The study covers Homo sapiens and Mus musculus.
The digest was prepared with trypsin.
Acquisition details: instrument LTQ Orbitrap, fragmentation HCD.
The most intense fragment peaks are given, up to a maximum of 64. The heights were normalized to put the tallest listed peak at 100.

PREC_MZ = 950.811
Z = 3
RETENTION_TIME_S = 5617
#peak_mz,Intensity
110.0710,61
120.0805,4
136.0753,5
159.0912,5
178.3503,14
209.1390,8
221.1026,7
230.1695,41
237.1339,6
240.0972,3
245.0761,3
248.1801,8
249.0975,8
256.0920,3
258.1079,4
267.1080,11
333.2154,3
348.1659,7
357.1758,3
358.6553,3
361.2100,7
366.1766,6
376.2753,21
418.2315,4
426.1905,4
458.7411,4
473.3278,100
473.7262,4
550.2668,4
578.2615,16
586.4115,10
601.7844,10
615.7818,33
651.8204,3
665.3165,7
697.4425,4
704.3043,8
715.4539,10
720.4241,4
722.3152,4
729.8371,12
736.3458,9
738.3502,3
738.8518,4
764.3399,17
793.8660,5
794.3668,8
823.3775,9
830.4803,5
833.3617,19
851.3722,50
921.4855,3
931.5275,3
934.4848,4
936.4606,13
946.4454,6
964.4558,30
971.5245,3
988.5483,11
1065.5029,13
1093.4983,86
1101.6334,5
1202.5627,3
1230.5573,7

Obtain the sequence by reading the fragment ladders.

The neutral mass calculated from the precursor m/z 950.811 and charge 3+ is 2849.411 Da.

With water plus a proton (19.018) as the starting point, the y ladder from the C-terminus reads:
y1 376.2753: +357.2575 = K(+229.16)
y2 473.3278: +97.0525 = P
y3 586.4115: +113.0837 = L/I
y4 715.4539: +129.0424 = E
y5 830.4803: +115.0264 = D
y6 931.5275: +101.0472 = T
y7 988.5483: +57.0208 = G
y8 1101.6334: +113.0851 = L/I
Going from the last y ion to the whole peptide (MH+): 1748.79 = a gap that this step does not resolve

Reading the b ions from the N-terminus, with a proton (1.007) as the start:
b1 361.2100: +360.2027 = M with the terminal +229.16
b2 418.2315: +57.0215 = G
b3 578.2615: +160.0300 = C(+57.02)
b4 764.3399: +186.0784 = W
b5 851.3722: +87.0323 = S
b6 964.4558: +113.0836 = L/I
b7 1093.4983: +129.0425 = E
b8 1230.5573: +137.0590 = H

From b 1230.5573, y 1101.6334 and the neutral mass: 519.24 = a gap that this step does not resolve

Together the steps give [TMT6plex]-MGC[Carbamidomethyl]WSLEH{519.24}LGTDELPK[TMT6plex], with each open stretch written as its mass. Each L may be isoleucine.

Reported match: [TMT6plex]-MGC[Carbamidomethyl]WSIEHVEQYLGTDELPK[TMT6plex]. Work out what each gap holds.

Gap 519.24 -> VEQY (519.233)
Peptide mass: 2849.413 Da (calculated).

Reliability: 0.99
Annotation: 110.0710 H immonium; 136.0753 Y immonium; 159.0912 W immonium; 209.1390 int(HV-CO); 230.1695 cleaved tag; 237.1339 int(HV); 240.0972 int(EQ-H2O); 245.0761 int(DE); 249.0975 int(EH-H2O); 258.1079 int(EQ); 267.1080 int(EH); 333.2154 a1; 348.1659 int(EHV-H2O); 357.1758 int(VEQ); 361.2100 b1; 366.1766 int(EHV); 376.2753 y1; 418.2315 b2; 473.3278 y2; 550.2668 a3; 578.2615 b3; 586.4115 y3; 615.7818 b8²⁺; 665.3165 b9²⁺; 697.4425 y4-H2O; 715.4539 y4; 729.8371 b10²⁺; 736.3458 a4; 764.3399 b4; 793.8660 b11²⁺; 794.3668 b11²⁺+i; 823.3775 a5; 830.4803 y5; 833.3617 b5-H2O; 851.3722 b5; 931.5275 y6; 936.4606 a6; 946.4454 b6-H2O; 964.4558 b6; 971.5245 y7-NH3; 988.5483 y7; 1065.5029 a7; 1093.4983 b7; 1101.6334 y8; 1202.5627 a8; 1230.5573 b8